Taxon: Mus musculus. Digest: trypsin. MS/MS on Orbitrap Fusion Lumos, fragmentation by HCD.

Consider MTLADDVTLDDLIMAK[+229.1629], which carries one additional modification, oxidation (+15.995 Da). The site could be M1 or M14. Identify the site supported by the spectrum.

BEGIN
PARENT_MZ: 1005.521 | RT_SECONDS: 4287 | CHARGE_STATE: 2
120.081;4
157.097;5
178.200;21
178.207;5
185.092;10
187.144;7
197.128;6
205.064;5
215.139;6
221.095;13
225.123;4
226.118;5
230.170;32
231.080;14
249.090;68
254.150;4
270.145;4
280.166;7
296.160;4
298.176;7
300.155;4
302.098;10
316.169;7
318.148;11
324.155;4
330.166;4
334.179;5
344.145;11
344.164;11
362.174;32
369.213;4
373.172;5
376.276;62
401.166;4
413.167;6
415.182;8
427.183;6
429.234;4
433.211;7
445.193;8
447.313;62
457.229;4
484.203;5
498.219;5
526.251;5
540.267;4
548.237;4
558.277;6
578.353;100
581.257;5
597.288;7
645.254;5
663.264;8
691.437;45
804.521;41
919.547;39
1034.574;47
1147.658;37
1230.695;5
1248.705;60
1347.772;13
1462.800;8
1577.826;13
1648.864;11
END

With the modification at M1, the peptide reads M[+15.9949]TLADDVTLDDLIMAK[+229.1629]. On the basis of b2 at 249.090, y3 at 578.353 and y9 at 1248.705, the site that fits is M1, not M14.

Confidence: secure, 99%
Fragment annotation:
* 376.276 = y1
* 447.313 = y2
* 578.353 = y3
* 691.437 = y4
* 804.521 = y5
* 919.547 = y6
* 1034.574 = y7
* 1147.658 = y8
* 1248.705 = y9
* 1347.772 = y10
* 1462.800 = y11
* 1577.826 = y12
* 1648.864 = y13
* 249.090 = b2
* 362.174 = b3
* 433.211 = b4
* 548.237 = b5
* 663.264 = b6
* 1230.695 = y9-H2O
* 185.092 = b2-CH4SO
* 231.080 = b2-H2O
* 298.176 = b3-CH4SO
* 344.164 = b3-H2O
* 369.213 = b4-CH4SO
* 645.254 = b6-H2O
* 221.095 = a2
* 334.179 = a3
* 187.144 = internal-TL-CO
* 197.128 = internal-TL-H2O
* 215.139 = internal-TL
* 300.155 = internal-LAD
* 302.098 = internal-ADD
* 316.169 = internal-IMA
* 330.166 = internal-TLD
* 344.145 = internal-LDD
* 401.166 = internal-ADDV
* 415.182 = internal-LADD
* 429.234 = internal-DVTL
* 445.193 = internal-TLDD
* 457.229 = internal-LDDL
* 230.170 = tag ion